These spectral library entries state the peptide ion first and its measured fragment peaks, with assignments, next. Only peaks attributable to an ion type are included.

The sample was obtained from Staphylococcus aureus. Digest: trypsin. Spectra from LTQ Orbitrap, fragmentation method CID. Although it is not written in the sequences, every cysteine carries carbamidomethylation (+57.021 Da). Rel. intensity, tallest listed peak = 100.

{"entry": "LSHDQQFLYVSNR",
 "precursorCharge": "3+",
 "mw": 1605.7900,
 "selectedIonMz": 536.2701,
 "peaks": [[289.162, 4, "y2"], [319.666, 16, "y5(2+)"], [376.194, 49, "y3"], [420.188, 9, "b7-NH3(2+)"], [428.701, 18, "b7(2+)"], [475.262, 57, "y4"], [476.237, 8, "b8-H2O(2+)"], [476.731, 23, "b8-NH3(2+)"], [485.243, 86, "b8(2+)"], [557.769, 10, "b9-H2O(2+)"], [558.262, 12, "b9-NH3(2+)"], [566.774, 47, "b9(2+)"], [616.308, 33, "b10(2+)"], [638.325, 100, "y5"], [659.824, 9, "b11(2+)"], [709.323, 4, "b6"], [751.411, 17, "y6"], [856.393, 13, "b7"], [969.478, 19, "b8"], [1132.545, 5, "b9"]]}
Confidence: almost certain

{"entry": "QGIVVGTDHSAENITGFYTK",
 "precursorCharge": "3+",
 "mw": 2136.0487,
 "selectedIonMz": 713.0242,
 "peaks": [[299.172, 11, "b3"], [381.214, 16, "b4-NH3"], [398.240, 6, "b4"], [411.222, 8, "y3"], [480.282, 19, "b5-NH3"], [488.746, 8, "b10-H2O(2+)"], [588.786, 10, "b12-H2O(2+)"], [615.314, 21, "y5"], [645.808, 10, "b13-H2O(2+)"], [684.337, 9, "y12(2+)"], [702.845, 43, "b14-NH3(2+)"], [707.020, 73, "prec-H2O(3+)"], [716.362, 16, "y6"], [752.395, 6, "b8-H2O"], [752.871, 6, "b15-H2O(2+)"], [753.371, 13, "b8-NH3"], [811.877, 8, "y15-H2O(2+)"], [812.370, 11, "y15-NH3(2+)"], [820.881, 100, "y15(2+)"], [829.443, 7, "y7"], [855.418, 9, "b17-NH3(2+)"], [861.905, 6, "y16-NH3(2+)"], [870.415, 43, "y16(2+)"], [919.956, 52, "y17(2+)"], [943.488, 13, "y8"], [976.492, 11, "y18(2+)"], [976.993, 23, "y18(2+) 13C"], [1072.533, 9, "y9"], [1143.567, 7, "y10"], [1230.604, 6, "y11"], [1291.597, 8, "b13-NH3"]]}
Confidence: almost certain

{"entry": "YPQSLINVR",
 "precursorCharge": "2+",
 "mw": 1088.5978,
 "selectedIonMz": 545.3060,
 "peaks": [[233.128, 11, "a2"], [261.124, 8, "b2"], [388.230, 21, "y3"], [389.182, 8, "b3"], [406.243, 38, "y7-H2O(2+)"], [415.248, 7, "y7(2+)"], [454.769, 5, "y8-H2O(2+)"], [463.774, 100, "y8(2+)"], [476.215, 5, "b4"], [501.314, 33, "y4"], [536.301, 19, "prec-H2O(2+)"], [536.794, 23, "prec-NH3(2+)"], [589.300, 6, "b5"], [614.397, 18, "y5"], [701.430, 46, "y6"], [812.461, 6, "y7-NH3"], [829.488, 53, "y7"], [926.536, 5, "y8"]]}
Confidence: almost certain

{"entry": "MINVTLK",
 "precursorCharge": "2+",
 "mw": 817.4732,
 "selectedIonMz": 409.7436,
 "peaks": [[217.137, 41, "a2"], [245.132, 24, "b2"], [359.176, 3, "b3"], [361.245, 3, "y3"], [400.739, 3, "prec-H2O(2+)"], [401.231, 6, "prec-NH3(2+)"], [460.313, 6, "y4"], [574.356, 100, "y5"], [672.375, 2, "b6"], [687.440, 27, "y6"]]}
Confidence: highly likely